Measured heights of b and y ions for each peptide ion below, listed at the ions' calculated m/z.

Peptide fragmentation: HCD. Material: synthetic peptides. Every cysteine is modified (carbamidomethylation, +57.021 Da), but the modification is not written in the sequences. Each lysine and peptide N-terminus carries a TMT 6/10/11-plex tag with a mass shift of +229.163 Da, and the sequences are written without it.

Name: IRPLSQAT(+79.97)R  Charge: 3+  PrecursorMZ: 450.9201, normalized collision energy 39
175.119 66 y1
250.181 77 b2^2+
298.708 5 b3^2+
343.254 57 b1
355.250 10 b4^2+
398.766 29 b5^2+
462.795 100 b6^2+
498.314 41 b7^2+
499.355 9 b2

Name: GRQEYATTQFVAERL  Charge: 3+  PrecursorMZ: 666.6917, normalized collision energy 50
132.102 5 y1
222.150 39 b2^2+
286.179 12 b3^2+
287.192 21 b1
288.203 38 y2
350.701 100 b4^2+
417.246 6 y3
431.743 7 y7^2+
432.232 41 b5^2+
443.293 47 b2
467.751 28 b6^2+
482.267 6 y8^2+
488.283 27 y4
518.275 32 b7^2+
532.790 7 y9^2+
568.309 8 y10^2+
568.799 22 b8^2+
571.351 7 b3
587.351 21 y5
632.828 28 b9^2+
700.394 16 b4
734.420 16 y6
778.391 6 y13^2+
862.478 7 y7
863.457 12 b5
934.494 7 b6
963.526 8 y8
1035.542 6 b7
1136.590 8 b8
1264.648 4 b9

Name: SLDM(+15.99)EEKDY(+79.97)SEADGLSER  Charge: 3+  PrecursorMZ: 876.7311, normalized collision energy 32
175.119 30 y1
304.162 4 y2
317.202 11 b1
391.194 7 y3
430.286 9 b2
545.313 44 b3
561.299 100 y5
654.349 8 b7^2+
676.326 5 y6
711.863 20 b8^2+
747.363 12 y7
821.391 5 b5
833.378 5 b9^2+
839.880 14 y12^2+
904.401 9 y13^2+
941.415 7 b11^2+
950.434 3 b6
963.438 8 y9
1034.447 33 b13^2+
1042.440 12 y15^2+
1062.958 4 b14^2+
1119.500 4 b15^2+
1206.467 13 y10
1227.537 8 b17^2+
1321.494 4 y11

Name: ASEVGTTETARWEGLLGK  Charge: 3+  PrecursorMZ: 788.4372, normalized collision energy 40
301.207 49 b1
376.276 100 y1
388.239 24 b2
433.297 81 y2
517.282 83 b3
546.381 47 y3
594.359 4 y8^2+
616.350 41 b4
629.877 5 y9^2+
659.465 10 y4
666.852 9 b11^2+
673.372 28 b5
680.401 21 y10^2+
716.487 55 y5
774.419 36 b6
824.412 9 b13^2+
845.529 26 y6
852.923 7 b14^2+
874.481 21 y14^2+
875.467 20 b7
909.465 6 b15^2+
924.015 13 y15^2+
966.007 5 b16^2+
1004.510 31 b8
1031.609 34 y7
1032.052 18 y17^2+
1176.595 12 b10

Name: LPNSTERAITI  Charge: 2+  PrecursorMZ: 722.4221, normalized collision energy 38
132.102 2 y1
233.150 12 y2
343.254 88 b1
440.307 2 b2
514.290 16 b7^2+
549.809 6 b8^2+
551.299 2 y10^2+
554.350 5 b3
573.372 12 y5
606.351 8 b9^2+
641.382 5 b4
656.875 7 b10^2+
702.414 2 y6
742.430 8 b5
803.462 3 y7
871.472 6 b6
890.494 5 y8
1004.537 6 y9
1101.590 100 y10

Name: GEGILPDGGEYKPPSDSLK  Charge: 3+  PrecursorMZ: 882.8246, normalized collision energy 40
287.192 13 b1
376.276 47 y1
416.234 31 b2
438.255 5 y6^2+
473.256 73 b3
486.782 10 y7^2+
489.360 11 y2
576.392 58 y3
586.340 100 b4
665.411 5 y8^2+
691.419 10 y4
699.424 66 b5
746.942 3 y9^2+
778.451 15 y5
837.959 9 b12^2+
868.485 6 y12^2+
875.504 38 y6
911.504 30 b7
968.525 3 b8
972.556 93 y7
974.525 8 y14^2+
978.528 1 b15^2+
1025.547 6 b9
1031.067 2 y15^2+
1036.041 3 b16^2+
1154.589 12 b10
1317.652 7 b11
1329.814 1 y8
1674.910 1 b12

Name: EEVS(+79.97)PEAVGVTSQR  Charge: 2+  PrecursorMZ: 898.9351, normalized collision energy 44
175.119 63 y1
303.178 11 y2
359.213 80 b1
390.210 13 y3
488.255 100 b2
491.257 7 y4
587.324 20 b3
590.326 4 y5
647.347 13 y6
746.416 9 y7
817.453 24 y8
946.495 3 y9
1043.548 18 y10

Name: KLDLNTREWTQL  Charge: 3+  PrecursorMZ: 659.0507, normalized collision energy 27
132.102 6 y1
260.160 5 y2
294.218 8 b1^2+
350.760 6 b2^2+
361.208 4 y3
408.273 100 b3^2+
464.815 11 b4^2+
521.837 7 b5^2+
572.361 3 b6^2+
650.411 7 b7^2+
714.932 3 b8^2+
807.972 5 b9^2+
858.496 11 b10^2+
922.525 8 b11^2+
1160.606 24 y9
1275.633 2 y10

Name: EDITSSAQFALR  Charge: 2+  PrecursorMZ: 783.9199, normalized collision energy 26
175.119 100 y1
359.213 100 b1
474.240 100 b2
775.404 100 b5
1093.600 100 y10
1208.600 100 b9

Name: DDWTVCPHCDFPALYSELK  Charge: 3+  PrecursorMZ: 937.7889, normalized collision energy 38
345.197 12 b1
376.276 53 y1
460.224 54 b2
489.360 42 y2
618.402 17 y3
620.785 24 b8^2+
646.303 23 b3
700.800 15 b9^2+
705.434 57 y4
747.351 59 b4
758.313 100 b10^2+
831.848 31 b11^2+
846.419 76 b5
854.932 7 y12^2+
868.498 48 y5
880.374 10 b12^2+
903.458 5 y13^2+
915.893 13 b13^2+
981.582 22 y6
1006.450 78 b6
1052.619 15 y7
1149.672 58 y8
1240.562 5 b8
1296.740 11 y9

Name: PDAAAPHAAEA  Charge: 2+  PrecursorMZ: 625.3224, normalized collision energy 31
219.098 2 y2
361.172 2 y4
442.250 8 b2
445.240 100 b7^2+
480.759 79 b8^2+
498.231 3 y5
513.287 2 b3
516.277 61 b9^2+
580.799 53 b10^2+
584.324 10 b4
595.283 10 y6
655.361 50 b5
666.321 1 y7
752.414 6 b6
808.395 2 y9
889.473 6 b7